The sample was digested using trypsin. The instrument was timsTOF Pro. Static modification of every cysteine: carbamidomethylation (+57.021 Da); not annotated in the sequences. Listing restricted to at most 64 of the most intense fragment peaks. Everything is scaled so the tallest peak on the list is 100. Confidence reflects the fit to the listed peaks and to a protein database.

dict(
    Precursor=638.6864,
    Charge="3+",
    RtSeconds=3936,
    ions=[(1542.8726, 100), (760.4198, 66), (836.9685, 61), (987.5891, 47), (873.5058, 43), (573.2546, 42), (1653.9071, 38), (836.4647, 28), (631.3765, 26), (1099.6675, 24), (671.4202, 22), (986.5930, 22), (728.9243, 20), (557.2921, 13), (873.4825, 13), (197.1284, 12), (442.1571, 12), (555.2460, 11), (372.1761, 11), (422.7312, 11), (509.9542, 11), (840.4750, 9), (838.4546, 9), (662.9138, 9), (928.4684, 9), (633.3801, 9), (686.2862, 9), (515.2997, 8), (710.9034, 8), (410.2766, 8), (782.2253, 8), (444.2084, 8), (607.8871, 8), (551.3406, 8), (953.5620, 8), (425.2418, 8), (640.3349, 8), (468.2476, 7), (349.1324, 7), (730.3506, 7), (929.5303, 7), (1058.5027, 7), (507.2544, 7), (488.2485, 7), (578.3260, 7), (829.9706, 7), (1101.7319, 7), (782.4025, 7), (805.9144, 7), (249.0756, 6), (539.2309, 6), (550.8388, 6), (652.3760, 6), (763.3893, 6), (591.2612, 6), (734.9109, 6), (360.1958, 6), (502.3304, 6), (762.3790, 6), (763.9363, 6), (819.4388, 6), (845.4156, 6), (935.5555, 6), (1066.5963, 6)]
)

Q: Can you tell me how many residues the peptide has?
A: A total of 16 residues.

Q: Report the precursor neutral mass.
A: 1913.037 Da, i.e. (m/z − 1.00728) × 3.

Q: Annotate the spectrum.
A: y4 (502.3304) | y5 (631.3765) | y6 (760.4198) | y7 (873.5058) | y8 (986.5930) | y9 (1099.6675) | y13 (1542.8726) | y14++ (836.4647) | b3 (372.1761) | b8 (928.4684) | y14-H2O (1653.9071) | internal SDQL (444.2084)

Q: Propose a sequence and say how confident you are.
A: EIESDQLILIEENKIK
Estimated confidence: secure

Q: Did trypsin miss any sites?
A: The enzyme failed to cut after K14, giving a count of 1.

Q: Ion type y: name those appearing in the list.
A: y4, y5, y6, y7, y8, y9, y13 and y14.